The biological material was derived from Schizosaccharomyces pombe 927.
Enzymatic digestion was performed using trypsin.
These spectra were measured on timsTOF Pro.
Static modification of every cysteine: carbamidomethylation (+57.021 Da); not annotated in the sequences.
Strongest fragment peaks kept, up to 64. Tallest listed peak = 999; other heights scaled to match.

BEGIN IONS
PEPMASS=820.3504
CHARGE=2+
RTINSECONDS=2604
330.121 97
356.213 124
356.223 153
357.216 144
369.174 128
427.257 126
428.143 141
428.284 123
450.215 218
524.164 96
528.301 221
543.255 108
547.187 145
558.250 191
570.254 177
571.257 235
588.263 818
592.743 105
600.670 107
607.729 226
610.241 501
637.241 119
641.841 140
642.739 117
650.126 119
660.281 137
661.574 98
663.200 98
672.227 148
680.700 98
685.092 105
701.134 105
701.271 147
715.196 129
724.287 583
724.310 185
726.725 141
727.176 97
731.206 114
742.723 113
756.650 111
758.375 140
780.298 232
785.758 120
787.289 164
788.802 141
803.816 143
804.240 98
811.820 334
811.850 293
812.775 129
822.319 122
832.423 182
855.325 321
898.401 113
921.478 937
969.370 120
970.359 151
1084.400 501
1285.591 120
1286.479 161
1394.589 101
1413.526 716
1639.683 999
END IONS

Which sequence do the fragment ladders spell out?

From precursor m/z 820.3504 and charge 2+, the neutral mass comes to 1638.686 Da.

y ions, from the C-terminus, starting at water plus a proton (19.018):
y ion 450.215: +431.197 = a gap that this step does not resolve
y ion 610.241: +160.026 = C(+57.02)
y ion 724.287: +114.046 = N
y ion 855.325: +131.038 = M
y ion 969.370: +114.045 = N
y ion 1084.400: +115.030 = D
y ion 1413.526: +329.126 = a gap that this step does not resolve
Difference between MH+ and the last y ion: 226.17 = tentatively L/I + L/I

b series | from N-terminus | start H+ (1.007):
b ion 356.213: +355.206 = a gap that this step does not resolve
b ion 427.257: +71.044 = A

b 356.213 plus y 1413.526 differs from the neutral mass plus two protons by 129.04 = E
b 427.257 plus y 1084.400 differs from the neutral mass plus two protons by 129.04 = E

Combined: (226.17 Da)EAEDNMNC(431.197 Da). These steps give only the mass of each gap.

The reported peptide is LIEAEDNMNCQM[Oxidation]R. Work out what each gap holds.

LI accounts for the 226.17 gap (calc. 226.168).
QM[Oxidation]R accounts for the 431.197 gap (calc. 431.195).
Calculated mass 1638.680 Da; observed 1638.686 Da.

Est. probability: 99%
Assigned peaks: 356.213 b(3) | 427.257 b(4) | 450.215 y(3) | 610.241 y(4) | 642.739 y(10)^2 | 724.287 y(5) | 811.820 precursor-NH3^2 | 855.325 y(6) | 898.401 b(8)-H2O | 969.370 y(7) | 1084.400 y(8) | 1413.526 y(11) | 1639.683 precursor